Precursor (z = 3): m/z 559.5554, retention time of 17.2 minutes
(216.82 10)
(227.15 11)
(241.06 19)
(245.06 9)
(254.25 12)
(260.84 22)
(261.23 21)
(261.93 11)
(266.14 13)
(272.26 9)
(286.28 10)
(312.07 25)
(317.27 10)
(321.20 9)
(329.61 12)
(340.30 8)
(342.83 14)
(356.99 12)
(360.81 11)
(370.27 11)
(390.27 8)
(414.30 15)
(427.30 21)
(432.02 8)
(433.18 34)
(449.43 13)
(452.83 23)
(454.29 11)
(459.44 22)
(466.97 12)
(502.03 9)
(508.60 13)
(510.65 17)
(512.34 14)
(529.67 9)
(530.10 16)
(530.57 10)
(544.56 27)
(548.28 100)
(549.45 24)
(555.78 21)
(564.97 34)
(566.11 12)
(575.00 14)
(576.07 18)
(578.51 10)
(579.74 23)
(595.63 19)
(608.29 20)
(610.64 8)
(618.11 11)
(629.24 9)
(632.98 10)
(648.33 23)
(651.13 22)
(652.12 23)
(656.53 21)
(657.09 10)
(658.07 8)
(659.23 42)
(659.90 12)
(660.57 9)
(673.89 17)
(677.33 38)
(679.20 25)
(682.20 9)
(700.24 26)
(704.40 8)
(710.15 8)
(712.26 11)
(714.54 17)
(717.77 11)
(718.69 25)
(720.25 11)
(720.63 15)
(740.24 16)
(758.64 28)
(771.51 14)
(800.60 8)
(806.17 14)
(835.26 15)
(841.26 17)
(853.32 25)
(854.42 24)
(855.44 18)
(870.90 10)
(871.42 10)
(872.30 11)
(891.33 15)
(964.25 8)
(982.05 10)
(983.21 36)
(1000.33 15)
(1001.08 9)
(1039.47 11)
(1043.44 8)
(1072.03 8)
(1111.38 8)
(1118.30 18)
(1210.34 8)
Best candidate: EISHDSSDEEDGDGGK
Confidence: 99%
Lower-ranked matches: -
Elemental formula: C64H97N19O34; Bond coverage: 6 of 15; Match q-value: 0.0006; Neutral mass: 1675.644 Da; Residues the ladder does not order: E1-I2, S3-D8, G12-D13, G14-K16
Annotated peaks: y3 (261.23) | y5 (433.18) | y6 (548.28) | y7 (677.33) | y14²⁺ (717.77) | b8 (871.42) | b9 (1000.33) | b10²⁺ (564.97) | y6 iso1 (549.45)

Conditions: This one is from Arabidopsis thaliana. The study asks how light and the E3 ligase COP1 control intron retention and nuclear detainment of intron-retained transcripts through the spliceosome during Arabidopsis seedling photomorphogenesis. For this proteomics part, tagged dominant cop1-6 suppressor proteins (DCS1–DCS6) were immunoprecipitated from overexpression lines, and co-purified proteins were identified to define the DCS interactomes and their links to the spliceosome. Recorded for this sample: genotype: DCS5 overexpression (YFP tag); treatment: immunoprecipitation bait DCS5 (YFP tag). The peptides result from digestion with trypsin. Data were collected with HCD fragmentation on Orbitrap Fusion. Fragments were measured at unit resolution, so match them within 0.5 m/z.